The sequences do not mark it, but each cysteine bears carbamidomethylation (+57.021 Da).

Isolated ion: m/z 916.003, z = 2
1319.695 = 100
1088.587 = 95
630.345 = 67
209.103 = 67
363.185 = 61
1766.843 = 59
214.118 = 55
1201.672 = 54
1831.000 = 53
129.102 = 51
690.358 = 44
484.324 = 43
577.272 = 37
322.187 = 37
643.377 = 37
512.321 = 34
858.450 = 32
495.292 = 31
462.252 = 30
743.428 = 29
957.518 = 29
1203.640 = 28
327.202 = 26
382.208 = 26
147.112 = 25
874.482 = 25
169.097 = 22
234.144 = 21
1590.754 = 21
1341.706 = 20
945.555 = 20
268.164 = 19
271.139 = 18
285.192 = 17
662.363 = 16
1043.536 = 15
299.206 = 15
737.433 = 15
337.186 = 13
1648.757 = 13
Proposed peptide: KGVNLPGAHVDLPAVSEK - 0.99
Modified residues: none
Elemental formula: C81H135N23O25
Monoisotopic mass: 1829.9999 Da
Intensity explained: 75%
Bond coverage: 10 of 17
Source protein: Pyruvate kinase (A0A3Q0KH21)
Measured neutral mass: 1829.991 Da
Order not shown by the fragments: K1-V3, N4-L5, P6-A8, P13-A14, S16-E17
Explained peaks:
m/z 129.102: y1-H2O
m/z 147.112: y1
m/z 169.097: b2-NH3
m/z 209.103: internal AH
m/z 214.118: internal VN
m/z 268.164: b3-NH3
m/z 271.139: internal GVN
m/z 285.192: b3
m/z 327.202: internal VNL
m/z 363.185: y3
m/z 382.208: b4-NH3
m/z 462.252: y4
m/z 484.324: a5
m/z 495.292: b5-NH3
m/z 512.321: b5
m/z 577.272: internal PGAHVD
m/z 630.345: y6
m/z 737.433: b8
m/z 743.428: y7
m/z 858.450: y8
m/z 874.482: b9
m/z 957.518: y9
m/z 1088.587: b11
m/z 1201.672: b12
m/z 1319.695: y13
m/z 1831.000: parent

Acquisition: The origin of the sample is Schistosoma mansoni. Conditions of this sample: material: male posterior third (back end); time: adult, 45 days after mouse infection; sex: male. Enzyme used for proteolysis: trypsin.